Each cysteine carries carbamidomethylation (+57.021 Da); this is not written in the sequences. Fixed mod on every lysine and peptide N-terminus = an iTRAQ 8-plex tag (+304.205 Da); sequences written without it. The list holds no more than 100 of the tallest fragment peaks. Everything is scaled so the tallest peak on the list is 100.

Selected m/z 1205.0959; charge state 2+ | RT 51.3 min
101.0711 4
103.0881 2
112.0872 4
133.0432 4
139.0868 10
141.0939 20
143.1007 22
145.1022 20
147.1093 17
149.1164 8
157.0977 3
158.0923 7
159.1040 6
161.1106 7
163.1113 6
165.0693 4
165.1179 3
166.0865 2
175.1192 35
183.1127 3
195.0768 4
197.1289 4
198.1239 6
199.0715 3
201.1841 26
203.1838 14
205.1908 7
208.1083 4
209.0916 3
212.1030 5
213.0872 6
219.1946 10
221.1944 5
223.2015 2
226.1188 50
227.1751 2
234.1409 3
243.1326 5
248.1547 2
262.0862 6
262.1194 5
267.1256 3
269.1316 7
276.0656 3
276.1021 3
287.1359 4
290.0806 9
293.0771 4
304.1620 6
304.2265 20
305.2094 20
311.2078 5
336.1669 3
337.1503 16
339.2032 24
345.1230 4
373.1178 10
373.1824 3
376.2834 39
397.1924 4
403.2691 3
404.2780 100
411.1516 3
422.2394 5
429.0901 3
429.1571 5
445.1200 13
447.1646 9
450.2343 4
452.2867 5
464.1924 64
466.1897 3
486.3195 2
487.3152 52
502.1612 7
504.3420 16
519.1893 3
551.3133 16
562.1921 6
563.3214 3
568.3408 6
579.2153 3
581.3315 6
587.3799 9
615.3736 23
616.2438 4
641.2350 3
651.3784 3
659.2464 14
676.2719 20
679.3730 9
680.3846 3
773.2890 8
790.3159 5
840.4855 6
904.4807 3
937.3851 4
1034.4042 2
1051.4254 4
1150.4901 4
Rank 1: VM(ox)QPQILEVNFNPDCER 99%
Monoisotopic mass: 2408.1771 Da | Matched intensity: 53% | Backbone bonds with an ion: 13 of 16 | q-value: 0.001
Peak labels: [(101.0711, "imm. Q"), (112.0872, "imm. R-NH3"), (133.0432, "imm. C(cam)"), (158.0923, "y1-NH3"), (175.1192, "y1"), (287.1359, "y2-NH3"), (304.1620, "y2"), (305.2094, "cleaved tag"), (339.2032, "internal-PQI"), (373.1178, "internal-PDC"), (376.2834, "a1"), (404.2780, "b1"), (447.1646, "y3-NH3"), (452.2867, "internal-PQIL"), (464.1924, "y3"), (487.3152, "b2-CH4SO"), (502.1612, "internal-PDCE"), (551.3133, "b2"), (562.1921, "y4-NH3"), (579.2153, "y4"), (581.3315, "internal-PQILE"), (615.3736, "b3-CH4SO"), (651.3784, "a3"), (659.2464, "y5-NH3"), (676.2719, "y5"), (679.3730, "b3"), (680.3846, "b3 iso1"), (773.2890, "y6-NH3"), (790.3159, "y6"), (840.4855, "b5-CH4SO"), (904.4807, "b5"), (937.3851, "y7"), (1034.4042, "y8-NH3"), (1051.4254, "y8"), (1150.4901, "y9")]

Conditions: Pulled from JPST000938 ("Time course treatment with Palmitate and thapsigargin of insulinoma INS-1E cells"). Source organism: Rattus rattus. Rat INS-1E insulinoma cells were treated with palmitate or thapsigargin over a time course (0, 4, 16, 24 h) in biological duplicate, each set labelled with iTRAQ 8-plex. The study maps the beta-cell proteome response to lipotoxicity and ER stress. Recorded for this sample: material: INS-1E insulinoma cells; strain: INS-1E. Digestion enzyme: trypsin. Instrument used: LTQ Orbitrap Velos. Fragmentation used: HCD.